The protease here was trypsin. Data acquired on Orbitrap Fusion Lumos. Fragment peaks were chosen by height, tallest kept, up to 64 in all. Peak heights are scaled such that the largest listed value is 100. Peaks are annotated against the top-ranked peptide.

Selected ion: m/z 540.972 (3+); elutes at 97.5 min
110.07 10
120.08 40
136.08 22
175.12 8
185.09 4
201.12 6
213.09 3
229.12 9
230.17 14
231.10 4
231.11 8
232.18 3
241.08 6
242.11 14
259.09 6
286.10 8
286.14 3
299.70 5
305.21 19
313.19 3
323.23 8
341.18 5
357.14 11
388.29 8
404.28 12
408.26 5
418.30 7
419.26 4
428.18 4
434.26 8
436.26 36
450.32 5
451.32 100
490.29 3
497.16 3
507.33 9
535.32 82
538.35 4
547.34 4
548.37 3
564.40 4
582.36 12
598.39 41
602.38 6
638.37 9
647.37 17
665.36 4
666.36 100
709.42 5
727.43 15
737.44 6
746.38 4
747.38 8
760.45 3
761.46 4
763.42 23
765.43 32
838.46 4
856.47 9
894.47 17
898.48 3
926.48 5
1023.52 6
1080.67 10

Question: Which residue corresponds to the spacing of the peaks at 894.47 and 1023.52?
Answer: The distance between the peaks is 129.05, which fits the residue mass of glutamate (E), 129.04.

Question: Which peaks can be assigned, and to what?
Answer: 451.32 is y1, 666.36 is b3, 535.32 is b2, 598.39 is y2, 120.08 is F immonium, 436.26 is b1, 765.43 is b4, 305.21 is tag ion, 894.47 is b5, 727.43 is y3, 856.47 is y4, 638.37 is a3, 229.12 is internal VE, 507.33 is a2, 241.08 is internal EE-H2O, 1023.52 is b6, 737.44 is a4, 259.09 is internal EE, 201.12 is internal VE-CO, 709.42 is y3-H2O, 299.70 is y2++, 408.26 is a1, 838.46 is y4-H2O, 231.10 is internal EE-CO

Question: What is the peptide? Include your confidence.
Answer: [TMTpro]-MVMVEEFK[TMTpro]
Certainty: 99%

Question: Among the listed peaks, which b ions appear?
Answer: b1, b2, b3, b4, b5 and b6.